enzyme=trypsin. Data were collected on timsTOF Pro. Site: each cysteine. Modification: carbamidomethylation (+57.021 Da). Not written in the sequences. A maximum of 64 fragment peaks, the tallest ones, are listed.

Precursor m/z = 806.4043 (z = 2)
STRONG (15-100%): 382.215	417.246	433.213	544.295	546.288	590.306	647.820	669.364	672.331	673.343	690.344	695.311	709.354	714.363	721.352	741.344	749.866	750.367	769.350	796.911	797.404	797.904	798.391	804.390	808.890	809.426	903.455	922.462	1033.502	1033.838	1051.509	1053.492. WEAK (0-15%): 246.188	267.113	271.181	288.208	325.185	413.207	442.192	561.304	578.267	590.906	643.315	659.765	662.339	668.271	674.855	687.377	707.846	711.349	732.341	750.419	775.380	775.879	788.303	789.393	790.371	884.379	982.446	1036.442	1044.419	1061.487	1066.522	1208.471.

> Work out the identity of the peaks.
- 271.18: y2-NH3
- 288.21: y2
- 417.25: y3
- 433.21: b4
- 546.29: y4
- 561.30: b5
- 590.31: y9 2+
- 647.82: y10 2+
- 672.33: b6-H2O
- 690.34: b6
- 709.35: y5
- 721.35: y11 2+
- 741.34: y12-NH3 2+
- 749.87: y12 2+
- 750.37: y12 2+ iso1
- 797.40: precursor-H2O 2+
- 797.90: precursor-NH3 2+
- 804.39: b7
- 903.46: b8
- 922.46: y7
- 1033.50: y8-H2O
- 1051.51: y8
- 1066.52: b9

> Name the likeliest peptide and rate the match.
LGFDKENVYEELR (confidence 99%)